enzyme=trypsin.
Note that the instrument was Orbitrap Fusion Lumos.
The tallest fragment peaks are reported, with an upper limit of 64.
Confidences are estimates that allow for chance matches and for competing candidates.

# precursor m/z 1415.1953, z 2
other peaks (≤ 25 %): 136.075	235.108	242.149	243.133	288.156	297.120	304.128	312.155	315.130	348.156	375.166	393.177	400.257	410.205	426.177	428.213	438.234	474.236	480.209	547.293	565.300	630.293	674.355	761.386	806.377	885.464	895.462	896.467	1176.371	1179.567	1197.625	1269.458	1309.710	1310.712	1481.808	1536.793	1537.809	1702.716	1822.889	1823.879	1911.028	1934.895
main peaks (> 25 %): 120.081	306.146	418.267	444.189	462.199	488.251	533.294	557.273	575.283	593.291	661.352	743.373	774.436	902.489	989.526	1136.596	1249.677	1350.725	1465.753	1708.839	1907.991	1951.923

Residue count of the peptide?
27 residues in total.

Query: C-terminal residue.
K (lysine).

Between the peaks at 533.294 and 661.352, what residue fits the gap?
The match is glutamine (Q): gap 128.058, residue mass 128.059.

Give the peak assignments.
418.267 (y4); 533.294 (y5 +D); 661.352 (y6 +Q); 774.436 (y7 +L); 902.489 (y8 +Q); 989.526 (y9 +S); 1136.596 (y10 +F); 1249.677 (y11 +L); 1350.725 (y12 +T); 1465.753 (y13 +D); 1536.793 (y14 +A); 1708.839 (y16 +GD); 1822.889 (y17 +N); 1951.923 (y18 +E); 306.146 (b3 +SAF); 393.177 (b4 +S); 480.209 (b5 +S); 593.291 (b6 +I); 400.257 (y4-H2O); 885.464 (y8-NH3); 1934.895 (y18-NH3); 375.166 (b4-H2O); 462.199 (b5-H2O); 575.283 (b6-H2O); 674.355 (b7-H2O); 761.386 (b8-H2O); 565.300 (a6); 235.108 (internal FS); 242.149 (internal QL); 288.156 (internal SSI); 120.081 (F immonium); 1537.809 (y14 13C); 1823.879 (y17 13C)

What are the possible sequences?
#1 SAFSSIVSVENGDADTLFSQLQDGTLK [99%]

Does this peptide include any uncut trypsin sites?
Count: 0.